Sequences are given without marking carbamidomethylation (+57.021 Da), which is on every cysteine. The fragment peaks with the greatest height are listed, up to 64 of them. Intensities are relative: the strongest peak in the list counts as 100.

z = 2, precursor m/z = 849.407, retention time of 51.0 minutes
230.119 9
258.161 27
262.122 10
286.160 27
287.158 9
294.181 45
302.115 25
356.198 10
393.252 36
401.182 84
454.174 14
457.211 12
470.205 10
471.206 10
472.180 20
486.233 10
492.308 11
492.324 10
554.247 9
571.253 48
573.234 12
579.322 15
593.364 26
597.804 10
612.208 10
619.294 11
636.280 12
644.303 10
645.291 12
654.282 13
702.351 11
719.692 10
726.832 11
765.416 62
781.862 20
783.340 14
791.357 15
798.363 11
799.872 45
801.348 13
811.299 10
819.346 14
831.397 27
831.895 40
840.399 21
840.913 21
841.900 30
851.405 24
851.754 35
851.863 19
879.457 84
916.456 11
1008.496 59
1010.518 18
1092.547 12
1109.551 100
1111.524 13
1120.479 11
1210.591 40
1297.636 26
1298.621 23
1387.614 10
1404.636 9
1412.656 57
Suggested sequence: VWDSTTENGDTVVFK
Confidence in the match: 99%
Could also be: none in contention
PTMs: none | Explained intensity: 60% | Backbone bonds with an ion: 12 of 14
Marked peaks: y10 at 1109.551; b3 at 401.182; y8 at 879.457; y7 at 765.416; y9 at 1008.496; y13 at 1412.656; b5-H2O at 571.253; y2 at 294.181; y14²⁺ at 799.872; y11 at 1210.591; y3 at 393.252; b2 at 286.160; a2 at 258.161; y12 at 1297.636; y5 at 593.364; int WD at 302.115; precursor-H2O²⁺ at 840.399; y14-NH3²⁺ at 791.357; b7 at 819.346; b7-H2O at 801.348; b4-H2O at 470.205; y4 at 492.324; b13-NH3 at 1387.614; b13 at 1404.636

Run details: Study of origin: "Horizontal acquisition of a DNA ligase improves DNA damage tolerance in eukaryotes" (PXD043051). The sample was prepared from Adineta vaga. Sample details: material: whole animal soluble protein extract. The peptides result from digestion with trypsin. Measured on timsTOF Pro.